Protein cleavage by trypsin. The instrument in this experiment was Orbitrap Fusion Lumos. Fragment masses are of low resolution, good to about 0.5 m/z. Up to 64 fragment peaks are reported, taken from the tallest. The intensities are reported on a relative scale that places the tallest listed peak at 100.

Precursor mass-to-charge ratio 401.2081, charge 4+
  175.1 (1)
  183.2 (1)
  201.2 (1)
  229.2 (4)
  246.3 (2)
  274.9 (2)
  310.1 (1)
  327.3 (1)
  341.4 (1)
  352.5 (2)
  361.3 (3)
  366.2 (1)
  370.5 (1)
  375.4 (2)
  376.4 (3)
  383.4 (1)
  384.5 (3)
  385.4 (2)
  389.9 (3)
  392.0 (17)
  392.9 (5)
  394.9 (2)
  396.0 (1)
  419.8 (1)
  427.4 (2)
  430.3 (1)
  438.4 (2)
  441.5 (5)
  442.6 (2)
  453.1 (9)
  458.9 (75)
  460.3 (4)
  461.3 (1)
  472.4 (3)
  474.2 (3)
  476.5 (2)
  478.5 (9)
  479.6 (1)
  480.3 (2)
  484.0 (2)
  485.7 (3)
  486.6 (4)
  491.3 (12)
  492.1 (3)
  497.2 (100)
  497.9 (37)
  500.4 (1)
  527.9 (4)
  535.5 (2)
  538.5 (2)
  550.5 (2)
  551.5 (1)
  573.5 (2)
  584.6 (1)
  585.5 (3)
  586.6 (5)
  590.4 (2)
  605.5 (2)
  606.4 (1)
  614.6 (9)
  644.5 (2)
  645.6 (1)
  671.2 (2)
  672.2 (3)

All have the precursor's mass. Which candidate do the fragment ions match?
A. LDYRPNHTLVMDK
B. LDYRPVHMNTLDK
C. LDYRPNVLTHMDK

B
b and y ion matches: 16 for A, 19 for B and 14 for C.

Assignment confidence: 0.99
Annotated peaks: 497.2 is y12^3, 458.9 is y11^3, 392.0 is b3, 491.3 is y12-H2O^3 or y12-NH3^3, 453.1 is y11-NH3^3 or y11-H2O^3, 614.6 is b10^2, 392.9 is b3+i, 229.2 is b2, 527.9 is y9^2, 361.3 is y6^2, 590.4 is y5